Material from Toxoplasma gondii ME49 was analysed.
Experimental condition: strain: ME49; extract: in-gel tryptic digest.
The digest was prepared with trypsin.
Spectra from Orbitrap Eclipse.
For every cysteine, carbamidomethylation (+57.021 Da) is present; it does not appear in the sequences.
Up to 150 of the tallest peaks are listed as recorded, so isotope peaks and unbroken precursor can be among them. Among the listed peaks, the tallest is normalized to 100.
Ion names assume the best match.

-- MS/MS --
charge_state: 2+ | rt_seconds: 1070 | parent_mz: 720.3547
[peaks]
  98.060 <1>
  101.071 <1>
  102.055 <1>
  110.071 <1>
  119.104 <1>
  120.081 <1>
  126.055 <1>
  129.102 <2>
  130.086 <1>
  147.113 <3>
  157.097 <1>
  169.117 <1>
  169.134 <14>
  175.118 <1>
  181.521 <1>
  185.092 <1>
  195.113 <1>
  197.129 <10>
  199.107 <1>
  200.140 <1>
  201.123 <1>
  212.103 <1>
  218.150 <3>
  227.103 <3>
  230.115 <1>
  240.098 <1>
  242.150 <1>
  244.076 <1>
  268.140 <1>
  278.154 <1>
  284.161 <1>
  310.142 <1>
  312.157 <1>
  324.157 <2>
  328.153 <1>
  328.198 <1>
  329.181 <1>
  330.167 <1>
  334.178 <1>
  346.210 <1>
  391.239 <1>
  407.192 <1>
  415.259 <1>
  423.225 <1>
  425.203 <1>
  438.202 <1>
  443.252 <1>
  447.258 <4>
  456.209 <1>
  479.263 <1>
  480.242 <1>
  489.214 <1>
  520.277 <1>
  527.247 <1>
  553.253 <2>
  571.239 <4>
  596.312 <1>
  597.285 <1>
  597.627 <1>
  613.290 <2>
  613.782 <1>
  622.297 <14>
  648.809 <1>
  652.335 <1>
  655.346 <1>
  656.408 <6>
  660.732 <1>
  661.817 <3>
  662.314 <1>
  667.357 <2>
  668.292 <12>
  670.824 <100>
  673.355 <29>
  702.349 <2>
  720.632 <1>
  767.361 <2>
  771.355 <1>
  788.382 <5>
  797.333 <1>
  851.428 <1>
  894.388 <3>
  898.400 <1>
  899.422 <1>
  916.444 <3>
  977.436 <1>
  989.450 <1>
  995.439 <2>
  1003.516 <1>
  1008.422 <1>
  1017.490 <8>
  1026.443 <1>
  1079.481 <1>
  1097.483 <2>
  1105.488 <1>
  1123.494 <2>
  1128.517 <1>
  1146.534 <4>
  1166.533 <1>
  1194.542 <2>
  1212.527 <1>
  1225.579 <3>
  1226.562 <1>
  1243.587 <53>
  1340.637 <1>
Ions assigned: y1 (147.113), y2 (218.150), y3 (346.210), y4 (447.258), y6 (673.355), y7 (788.382), y8 (916.444), y9 (1017.490), y10 (1146.534), y11 (1243.587), y11++ (622.297), y12 (1340.637), y12++ (670.824), b2 (197.129), b4 (423.225), b6 (652.335), b7 (767.361), y1-H2O (129.102), y1-NH3 (130.086), y2-H2O (200.140), y2-NH3 (201.123), y3-H2O (328.198), y3-NH3 (329.181), y6-H2O (655.346), y7-NH3 (771.355), y8-NH3 (899.422), y10-H2O (1128.517), y11-H2O (1225.579), y11-NH3 (1226.562), y11-H2O++ (613.290), y11-NH3++ (613.782), y12-H2O++ (661.817), a2 (169.134), internal PP (195.113), internal PE-CO (199.107), internal TQ-H2O (212.103), internal PE (227.103), internal TQ (230.115), internal PET-H2O (310.142), internal PPE (324.157), internal PET (328.153), internal PPET (425.203), internal PETQ (456.209), internal PETQA (527.247), internal PETQD (571.239), internal PPETQD (668.292), Q immonium (101.071), E immonium (102.055), y12-H2O++ 13C (662.314)
Call: VPPETQDPETQAK
Reliability: confident
Monoisotopic mass: 1438.6940 Da
Precursor error: +0.6 ppm
Measured neutral mass: 1438.695 Da